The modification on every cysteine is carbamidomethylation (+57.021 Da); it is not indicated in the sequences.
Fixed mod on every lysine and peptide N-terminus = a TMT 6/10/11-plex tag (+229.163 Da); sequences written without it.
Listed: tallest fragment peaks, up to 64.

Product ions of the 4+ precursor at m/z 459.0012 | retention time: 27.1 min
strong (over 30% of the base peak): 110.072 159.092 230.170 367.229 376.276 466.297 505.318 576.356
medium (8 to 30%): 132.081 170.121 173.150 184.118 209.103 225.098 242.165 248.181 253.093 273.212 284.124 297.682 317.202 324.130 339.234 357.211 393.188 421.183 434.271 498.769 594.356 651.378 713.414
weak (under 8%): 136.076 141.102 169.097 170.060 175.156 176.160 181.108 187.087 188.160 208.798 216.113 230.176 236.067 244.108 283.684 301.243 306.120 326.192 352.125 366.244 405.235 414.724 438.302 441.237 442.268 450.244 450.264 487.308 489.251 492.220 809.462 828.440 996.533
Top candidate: HVQGWPADHAEK (0.99)
Modifications: only the fixed ones; Theoretical neutral mass: 1831.9735 Da; Error: +1.2 ppm; Matched intensity: 79%; Bond coverage: 11 of 11; Species: Homo sapiens; Order not fixed by the main ion series: none
Explained peaks:
367.229	b1
230.170	cleaved tag
110.072	imm H
159.092	imm W
576.356	y3
505.318	y2
376.276	y1
466.297	b2
339.234	a1
284.124	PAD internal
651.378	b4
357.211	y4^2+
594.356	b3
253.093	DH internal
498.769	y7^2+
713.414	y4
324.130	ADH internal
225.098	DH-28 internal
184.118	b1^2+
421.183	PADH internal
209.103	HA internal
297.682	b3^2+
169.097	PA internal
438.302	a2
141.102	PA-28 internal
487.308	y2-18
216.113	GW-28 internal
414.724	y5^2+
492.220	PADHA internal
450.244	y6^2+
326.192	b4^2+
181.108	HA-28 internal
828.440	y5
996.533	y7
441.237	y6-18^2+
244.108	GW internal

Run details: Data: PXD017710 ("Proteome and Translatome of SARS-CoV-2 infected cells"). Organism: Homo sapiens. Sample details: run type: fraction series; material: cells; fraction: 4. enzyme=trypsin. Fragmentation was carried out by HCD, with Q Exactive HF as the instrument.